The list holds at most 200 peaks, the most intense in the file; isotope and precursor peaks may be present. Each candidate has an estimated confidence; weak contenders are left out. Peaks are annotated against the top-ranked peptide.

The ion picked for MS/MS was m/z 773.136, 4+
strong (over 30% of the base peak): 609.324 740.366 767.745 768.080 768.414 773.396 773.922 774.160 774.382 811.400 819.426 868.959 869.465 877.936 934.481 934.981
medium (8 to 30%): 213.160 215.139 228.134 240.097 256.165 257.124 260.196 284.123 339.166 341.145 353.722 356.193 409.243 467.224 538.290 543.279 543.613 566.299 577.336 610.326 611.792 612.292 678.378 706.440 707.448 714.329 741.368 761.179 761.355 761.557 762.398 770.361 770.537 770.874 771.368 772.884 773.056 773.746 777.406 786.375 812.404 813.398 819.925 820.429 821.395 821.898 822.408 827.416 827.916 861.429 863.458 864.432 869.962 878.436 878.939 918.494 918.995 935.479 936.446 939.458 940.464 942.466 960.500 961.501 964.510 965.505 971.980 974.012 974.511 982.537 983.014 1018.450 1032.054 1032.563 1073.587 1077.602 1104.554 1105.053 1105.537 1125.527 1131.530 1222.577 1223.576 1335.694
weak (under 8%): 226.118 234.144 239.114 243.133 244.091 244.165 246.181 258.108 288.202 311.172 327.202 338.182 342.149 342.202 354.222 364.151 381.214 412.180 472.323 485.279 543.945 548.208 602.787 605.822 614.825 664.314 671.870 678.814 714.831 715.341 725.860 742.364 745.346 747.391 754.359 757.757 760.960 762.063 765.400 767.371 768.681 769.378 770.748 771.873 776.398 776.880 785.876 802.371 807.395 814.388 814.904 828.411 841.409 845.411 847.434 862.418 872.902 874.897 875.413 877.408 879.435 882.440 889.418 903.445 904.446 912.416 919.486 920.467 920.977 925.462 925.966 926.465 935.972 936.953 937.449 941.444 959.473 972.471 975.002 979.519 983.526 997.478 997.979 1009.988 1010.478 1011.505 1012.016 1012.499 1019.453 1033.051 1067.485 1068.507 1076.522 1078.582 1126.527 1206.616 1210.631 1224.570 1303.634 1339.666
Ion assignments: y2 (246.181), y3 (409.243), y4 (538.290), y5 (609.324), y6 (740.366), y7 (811.400), y8 (882.440), y9 (939.458), y10 (1068.507), y11 (1125.527), y12 (1222.577), y12++ (611.792), y26+++ (925.462), b2 (215.139), b8 (889.418), b14++ (785.876), b15++ (821.395), b16++ (877.936), b17++ (934.481), b18++ (983.014), b19++ (1011.505), b21++ (1104.554), y8-H2O (864.432), y12-H2O++ (602.787), b14-H2O++ (776.880), b18-H2O++ (974.012), int. EGA-H2O (240.097), int. GEG (244.091), int. EGA (258.108), int. PGE (284.123), int. PGEG (341.145), int. AEY (364.151), int. PGEGA (412.180), int. PGEG M+1 (342.149), y5 M+1 (610.326), y12++ M+1 (612.292), y6 M+1 (741.368), b14++ M+1 (786.375), y7 M+1 (812.404), b15++ M+1 (821.898), b16++ M+1 (878.436), b16++ M+2 (878.939), b16++ M+3 (879.435), b17++ M+1 (934.981), b17++ M+2 (935.479), y9 M+1 (940.464), b18-H2O++ M+1 (974.511), b19++ M+1 (1012.016), b21++ M+1 (1105.053), y11 M+1 (1126.527), y12 M+1 (1223.576), y12 M+2 (1224.570)
Top candidate: TLTSQDDKPLNYGHALLPGEGAAMAEYVK (99%)
Mods: none
Explained intensity: 32%
Cleavages seen: 17 of 28
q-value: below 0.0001
From protein: NF-kappa-B-activating protein (NKAP, Q8N5F7)
Position in protein: 298-326
Residues whose order the peaks leave open: T1-L2, S4-K8, P9-H14, V28-K29
Looks chimeric with: QQVQVVGLQEHLVNSADDVIK/3 at m/z 773.75, with b2 (257.124), y2 (260.196), b3 (356.193), y7 (747.391), y8 (861.429), y9 (960.500), y10 (1073.587)

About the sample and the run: Species of origin: Homo sapiens. The study asks which proteins interact with the previously uncharacterised protein CYYR1. HEK293 cells were transfected with GFP-CYYR1 or GFP alone, and lysates were purified on GFP-Trap resin and compared by label-free quantitative proteomics, with five biological replicates per condition. Conditions of this sample: strain: HEK293; material: cell lysate; extract: GFP-Trap affinity pull-down. Digest: trypsin. Instrument: Q Exactive HF-X (fragmentation by HCD).